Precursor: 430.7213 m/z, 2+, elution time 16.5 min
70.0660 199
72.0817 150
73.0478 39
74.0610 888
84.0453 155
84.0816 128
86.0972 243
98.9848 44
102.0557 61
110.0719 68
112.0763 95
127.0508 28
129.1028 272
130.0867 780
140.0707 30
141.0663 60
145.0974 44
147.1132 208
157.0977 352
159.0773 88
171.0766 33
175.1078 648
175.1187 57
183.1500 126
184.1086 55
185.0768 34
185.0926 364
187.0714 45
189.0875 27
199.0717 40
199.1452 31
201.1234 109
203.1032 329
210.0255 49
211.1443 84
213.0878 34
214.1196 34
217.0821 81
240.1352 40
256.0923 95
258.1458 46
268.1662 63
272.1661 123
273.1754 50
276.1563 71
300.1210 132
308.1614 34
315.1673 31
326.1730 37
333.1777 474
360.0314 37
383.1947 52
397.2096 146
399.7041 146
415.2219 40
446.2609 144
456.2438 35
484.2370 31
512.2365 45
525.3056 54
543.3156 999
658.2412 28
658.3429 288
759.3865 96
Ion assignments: 147.1132 = y1+ | 276.1563 = y2+ | 333.1777 = y3+ | 446.2609 = y4+ | 543.3156 = y5+ | 658.3429 = y6+ | 759.3865 = y7+ | 203.1032 = b2+ | 129.1028 = y1-H2O+ | 130.0867 = y1-NH3+ | 258.1458 = y2-H2O+ | 315.1673 = y3-H2O+ | 525.3056 = y5-H2O+ | 185.0926 = b2-H2O+ | 300.1210 = b3-H2O+ | 74.0610 = a1+ | 175.1078 = a2+ | 159.0773 = int. GE-CO | 183.1500 = int. PI-CO | 187.0714 = int. GE | 189.0875 = int. TD-CO | 199.0717 = int. TD-H2O | 211.1443 = int. PI | 213.0878 = int. DP | 217.0821 = int. TD | 268.1662 = int. PIG | 326.1730 = int. DPI | 383.1947 = int. DPIG | 397.2096 = int. PIGE | 70.0660 = P immonium | 84.0453 = E-H2O immonium | 84.0816 = K-NH3 immonium | 86.0972 = L/I immonium | 102.0557 = E immonium
Matches:
- TTDPIGEK 99%
Modified residues: none
Error: -0.8 ppm
Stretches of unproven order: none

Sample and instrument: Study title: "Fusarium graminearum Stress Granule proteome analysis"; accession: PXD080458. This sample is of Fusarium graminearum origin. Conditions of this sample: extract: stress granule-enriched fraction. Cleavage enzyme: trypsin. The peptides were measured on Q Exactive.